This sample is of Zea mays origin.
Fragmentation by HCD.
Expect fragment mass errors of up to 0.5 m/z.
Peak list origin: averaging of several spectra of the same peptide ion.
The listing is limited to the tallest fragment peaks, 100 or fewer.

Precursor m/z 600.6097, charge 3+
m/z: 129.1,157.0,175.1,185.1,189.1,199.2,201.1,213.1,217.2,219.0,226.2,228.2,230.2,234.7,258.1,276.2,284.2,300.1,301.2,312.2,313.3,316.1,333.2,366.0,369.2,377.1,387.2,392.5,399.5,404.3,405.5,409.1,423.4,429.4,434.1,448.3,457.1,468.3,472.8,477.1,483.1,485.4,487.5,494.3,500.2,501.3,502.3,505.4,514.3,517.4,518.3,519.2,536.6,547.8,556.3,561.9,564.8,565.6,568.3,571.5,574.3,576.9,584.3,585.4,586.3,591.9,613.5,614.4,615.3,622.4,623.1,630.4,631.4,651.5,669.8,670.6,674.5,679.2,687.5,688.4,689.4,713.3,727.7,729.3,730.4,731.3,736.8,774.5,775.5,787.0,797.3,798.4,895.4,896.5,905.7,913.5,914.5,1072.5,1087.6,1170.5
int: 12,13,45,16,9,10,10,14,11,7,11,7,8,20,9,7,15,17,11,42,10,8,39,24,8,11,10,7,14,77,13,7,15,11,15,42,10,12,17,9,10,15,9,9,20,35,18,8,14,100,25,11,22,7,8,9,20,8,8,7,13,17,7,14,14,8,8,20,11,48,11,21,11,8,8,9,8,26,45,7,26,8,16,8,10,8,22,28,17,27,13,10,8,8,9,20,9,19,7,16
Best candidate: KYHSS[+79.9663]PDMSGIIAASR (0.65); alternatively KYHS[+79.9663]SPDMSGIIAASR (0.35)
The peaks do not settle the modification site.
Peaks accounted for, taking the likeliest candidate: 175.1: y1+ | 333.2: y3+ | 387.2: y4-NH3+ | 404.3: y4+ | 405.5: y4+ M+1 | 448.3: b7++ | 517.4: y5+ | 518.3: y5+ M+1 | 576.9: b10-H2O++ | 630.4: y6+ | 631.4: y6+ M+1 | 687.5: y7+ | 688.4: y7+ M+1 | 774.5: y8+ | 775.5: y8+ M+1 | 797.3: b7-H3PO4+ | 895.4: b7+ | 905.7: y9+ | 1170.5: b10+